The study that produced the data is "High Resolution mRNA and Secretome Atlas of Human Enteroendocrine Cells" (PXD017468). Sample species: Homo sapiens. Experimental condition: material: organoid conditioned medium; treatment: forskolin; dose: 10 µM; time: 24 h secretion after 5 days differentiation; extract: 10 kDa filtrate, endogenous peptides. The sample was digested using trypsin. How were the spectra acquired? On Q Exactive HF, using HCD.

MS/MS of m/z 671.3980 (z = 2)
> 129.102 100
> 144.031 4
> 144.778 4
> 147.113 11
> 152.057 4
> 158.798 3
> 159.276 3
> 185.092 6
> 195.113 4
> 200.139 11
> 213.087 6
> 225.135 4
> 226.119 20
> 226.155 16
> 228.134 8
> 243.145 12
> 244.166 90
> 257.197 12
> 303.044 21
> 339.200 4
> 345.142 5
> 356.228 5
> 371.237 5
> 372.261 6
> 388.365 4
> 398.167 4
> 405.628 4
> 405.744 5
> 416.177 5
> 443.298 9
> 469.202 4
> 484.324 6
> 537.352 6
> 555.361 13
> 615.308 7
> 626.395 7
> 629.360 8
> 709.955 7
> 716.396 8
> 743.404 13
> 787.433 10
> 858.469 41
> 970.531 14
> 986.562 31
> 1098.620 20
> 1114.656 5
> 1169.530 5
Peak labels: 147.113 y1 +K | 244.166 y2 +P | 372.261 y3 +K | 443.298 y4 +A | 629.360 y6 +GE | 716.396 y7 +S | 787.433 y8 +A | 858.469 y9 +A | 986.562 y10 +K | 1114.656 y11 +K | 228.134 b2 +LN | 356.228 b3 +K | 484.324 b4 +K | 555.361 b5 +A | 626.395 b6 +A | 970.531 b10 | 1098.620 b11 +K | 129.102 y1-H2O | 226.155 y2-H2O | 339.200 b3-NH3 | 537.352 b5-H2O | 200.139 a2 | 243.145 int. NK | 257.197 int. KK | 345.142 int. ASGE | 371.237 int. NKK
ID: LNKKAASGEAKPK [near certain]
Modifications: none; Formula: C58H104N18O18; Theoretical neutral mass: 1340.7776 Da; Error: +2.9 ppm; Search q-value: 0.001; Precursor neutral mass: 1340.781 Da